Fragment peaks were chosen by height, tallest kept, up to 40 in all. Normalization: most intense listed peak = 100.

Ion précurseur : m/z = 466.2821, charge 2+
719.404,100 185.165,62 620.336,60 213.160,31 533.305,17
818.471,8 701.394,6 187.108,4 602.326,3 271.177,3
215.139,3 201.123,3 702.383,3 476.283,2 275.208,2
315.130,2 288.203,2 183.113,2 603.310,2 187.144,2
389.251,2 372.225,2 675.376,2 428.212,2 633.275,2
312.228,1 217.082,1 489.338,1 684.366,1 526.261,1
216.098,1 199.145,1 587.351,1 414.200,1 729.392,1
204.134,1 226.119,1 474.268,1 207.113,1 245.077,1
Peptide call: LVVSGSTLR (0.99)
Modifications: none; Molecular formula: C40H74N12O13; Cleavages seen: 7 of 8; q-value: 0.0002; Protein's organism: Chlorobaculum tepidum; Precursor neutral mass: 930.550 Da; Stretches of unproven order: L8-R9
Marked peaks:
* 185.17 = a2
* 187.11 = VS internal
* 187.14 = TL-CO internal
* 199.15 = VV internal
* 213.16 = b2
* 215.14 = TL internal
* 271.18 = y2-NH3
* 288.20 = y2
* 312.23 = b3
* 372.23 = y3-NH3
* 389.25 = y3
* 476.28 = y4
* 533.31 = y5
* 602.33 = y6-H2O
* 603.31 = y6-NH3
* 620.34 = y6
* 701.39 = y7-H2O
* 702.38 = y7-NH3
* 719.40 = y7
* 818.47 = y8

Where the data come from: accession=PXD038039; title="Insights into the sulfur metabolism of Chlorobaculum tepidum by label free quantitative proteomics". Sampled organism(s): Chlorobaculum tepidum TLS. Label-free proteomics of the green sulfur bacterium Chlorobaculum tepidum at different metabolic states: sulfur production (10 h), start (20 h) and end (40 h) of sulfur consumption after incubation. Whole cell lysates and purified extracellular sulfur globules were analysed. Conditions of this sample: material: extracellular sulfur globules; time: 40 hours post incubation. Digestion protease: trypsin. Ion dissociation was performed by HCD.